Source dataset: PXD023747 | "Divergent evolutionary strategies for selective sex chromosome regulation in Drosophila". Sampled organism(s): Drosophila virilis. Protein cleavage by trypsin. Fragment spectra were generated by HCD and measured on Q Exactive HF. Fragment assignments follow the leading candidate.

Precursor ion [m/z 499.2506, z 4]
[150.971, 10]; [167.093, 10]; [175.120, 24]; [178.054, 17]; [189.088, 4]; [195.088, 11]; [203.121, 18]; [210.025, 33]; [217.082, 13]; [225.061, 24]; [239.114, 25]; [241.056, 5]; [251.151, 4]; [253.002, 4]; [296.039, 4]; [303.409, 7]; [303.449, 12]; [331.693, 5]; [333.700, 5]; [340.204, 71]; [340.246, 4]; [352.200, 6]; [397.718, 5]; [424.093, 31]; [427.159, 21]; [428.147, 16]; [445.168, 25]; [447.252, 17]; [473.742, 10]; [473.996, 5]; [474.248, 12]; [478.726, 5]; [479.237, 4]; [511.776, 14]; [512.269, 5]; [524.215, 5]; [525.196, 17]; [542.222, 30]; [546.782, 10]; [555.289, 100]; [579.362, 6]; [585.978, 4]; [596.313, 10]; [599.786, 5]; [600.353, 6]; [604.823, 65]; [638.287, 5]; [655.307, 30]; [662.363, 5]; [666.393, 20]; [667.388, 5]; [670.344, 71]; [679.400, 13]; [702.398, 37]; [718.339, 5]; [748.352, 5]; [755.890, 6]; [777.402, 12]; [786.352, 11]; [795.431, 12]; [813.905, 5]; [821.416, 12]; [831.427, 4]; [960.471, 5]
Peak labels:
| m/z | ion |
|---|---|
| 175.120 | y1+ +R |
| 679.400 | y5+ |
| 340.204 | y5++ |
| 397.718 | y6++ +D |
| 447.252 | y7++ +V |
| 511.776 | y8++ +E |
| 555.289 | y9++ +S |
| 604.823 | y10++ +V |
| 670.344 | y11++ +M |
| 445.168 | b4+ |
| 542.222 | b5+ +P |
| 655.307 | b6+ +L |
| 786.352 | b7+ +M |
| 331.693 | y5-NH3++ |
| 777.402 | y6-NH3+ |
| 546.782 | y9-NH3++ |
| 596.313 | y10-NH3++ |
| 427.159 | b4-H2O+ |
| 428.147 | b4-NH3+ |
| 524.215 | b5-H2O+ |
| 525.196 | b5-NH3+ |
| 638.287 | b6-NH3+ |
| 189.088 | int. SE-CO |
| 217.082 | int. SE |
Assignment: QSNDPLMVSEVDYGKRR (very high)
Formula: C83H136N26O29S
Mass error: +2.3 ppm
Explained intensity: 59%
Bond coverage: 10 of 16
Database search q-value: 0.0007
From protein: RNA helicase (Dvir\GJ15568, B4MB01)
Location: 539-555
Neutral mass: 1992.973 Da